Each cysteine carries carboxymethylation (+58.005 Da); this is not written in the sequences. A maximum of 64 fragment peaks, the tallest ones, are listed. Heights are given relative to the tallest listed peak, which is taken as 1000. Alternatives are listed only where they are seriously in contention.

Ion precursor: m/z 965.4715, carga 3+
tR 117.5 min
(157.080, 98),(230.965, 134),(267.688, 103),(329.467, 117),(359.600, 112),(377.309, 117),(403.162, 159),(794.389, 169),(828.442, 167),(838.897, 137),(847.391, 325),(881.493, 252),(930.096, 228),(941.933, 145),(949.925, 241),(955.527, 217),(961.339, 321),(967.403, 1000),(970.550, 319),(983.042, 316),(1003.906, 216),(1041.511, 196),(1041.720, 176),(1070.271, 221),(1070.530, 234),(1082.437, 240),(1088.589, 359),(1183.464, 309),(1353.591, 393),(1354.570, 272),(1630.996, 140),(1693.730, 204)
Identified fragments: 967.403: y8, 1082.437: y9 +D, 1183.464: y10 +T, 1353.591: y12 +GI, 1693.730: y16, 847.391: y16^2+, 403.162: b3 +CLQ, 828.442: b8, 1088.589: b10 +LF
Proposed sequence: CLQILAAGLFLPGSVGITDPCESGNFR 90%
Modifications: only the fixed ones
Molecular formula: C127H200N32O41S2
Cleavages seen: 8 of 26
Taxon: Mus musculus
Observed mass: 2893.393 Da

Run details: In terms of species, the sample is from Mus musculus. Recorded for this sample: material: CD4+ T cells. Proteins were digested with trypsin. The data come from Orbitrap Fusion.